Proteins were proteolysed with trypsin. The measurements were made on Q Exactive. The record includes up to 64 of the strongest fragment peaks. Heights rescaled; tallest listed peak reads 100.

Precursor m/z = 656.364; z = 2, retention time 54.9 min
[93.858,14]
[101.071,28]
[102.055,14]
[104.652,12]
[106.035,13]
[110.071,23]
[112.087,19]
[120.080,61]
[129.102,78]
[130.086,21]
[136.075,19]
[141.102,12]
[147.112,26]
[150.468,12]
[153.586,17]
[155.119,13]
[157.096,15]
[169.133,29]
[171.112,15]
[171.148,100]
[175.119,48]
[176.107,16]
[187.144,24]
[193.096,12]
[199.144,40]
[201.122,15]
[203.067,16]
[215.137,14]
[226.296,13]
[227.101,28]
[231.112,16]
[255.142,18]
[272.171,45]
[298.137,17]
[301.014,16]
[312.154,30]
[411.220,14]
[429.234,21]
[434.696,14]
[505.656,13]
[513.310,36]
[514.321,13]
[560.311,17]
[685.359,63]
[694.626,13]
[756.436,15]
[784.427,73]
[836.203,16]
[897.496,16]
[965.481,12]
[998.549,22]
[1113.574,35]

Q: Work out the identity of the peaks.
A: 175.119 = y1, 272.171 = y2, 513.310 = y4, 685.359 = y6, 784.427 = y7, 897.496 = y8, 998.549 = y9, 1113.574 = y10, 199.144 = b2, 255.142 = y2-NH3, 171.148 = a2, 429.234 = internal VDTL, 101.071 = immonium Q, 112.087 = immonium R-NH3

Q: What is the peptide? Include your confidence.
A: VVDTLVGDQLPR 0.99

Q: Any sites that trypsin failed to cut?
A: None.

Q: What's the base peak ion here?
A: The peak at m/z 171.148 is the ion a2, which here means the first 2 residues (VV), charge 1+, minus CO.